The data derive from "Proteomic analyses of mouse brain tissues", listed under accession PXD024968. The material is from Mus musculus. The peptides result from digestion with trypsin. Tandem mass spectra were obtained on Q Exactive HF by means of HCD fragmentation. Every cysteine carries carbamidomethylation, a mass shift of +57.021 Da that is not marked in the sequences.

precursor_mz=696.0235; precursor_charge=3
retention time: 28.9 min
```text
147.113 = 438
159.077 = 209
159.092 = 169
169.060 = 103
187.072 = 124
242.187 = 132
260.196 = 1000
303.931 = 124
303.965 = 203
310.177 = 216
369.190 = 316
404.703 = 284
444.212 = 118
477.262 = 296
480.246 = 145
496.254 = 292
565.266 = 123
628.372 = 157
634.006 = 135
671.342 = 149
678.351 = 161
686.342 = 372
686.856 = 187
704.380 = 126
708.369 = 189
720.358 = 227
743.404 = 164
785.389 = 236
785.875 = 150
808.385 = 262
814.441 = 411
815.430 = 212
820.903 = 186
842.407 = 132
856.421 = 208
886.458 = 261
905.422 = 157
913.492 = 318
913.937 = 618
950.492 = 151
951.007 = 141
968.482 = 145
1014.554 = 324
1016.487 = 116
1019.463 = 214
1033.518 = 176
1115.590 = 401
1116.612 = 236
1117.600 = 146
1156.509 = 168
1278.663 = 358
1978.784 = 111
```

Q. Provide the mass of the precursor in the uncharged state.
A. The calculation (m/z − 1.00728) × 3 returns 2085.049 Da.

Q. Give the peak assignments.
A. y1 (147.113); a2 (159.077); b2-H2O (169.060); b2 (187.072); y2-H2O (242.187); y2 (260.196); int. DRP (369.190); b7^2 (404.703); b4 (444.212); y5 (628.372); y16^3 (634.006); b6 (671.342); y12^2 (708.369); y6 (743.404); b7 (808.385); y7 (814.441); b15^2 (856.421); y15^2 (886.458); b16-NH3^2 (905.422); b16^2 (913.937); y16^2 (950.492); y9 (1014.554); y10 (1115.590); b10-NH3 (1156.509); y11 (1278.663)

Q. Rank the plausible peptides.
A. DAKENLHYTTVADRPDIK
Conf.: very high, 99%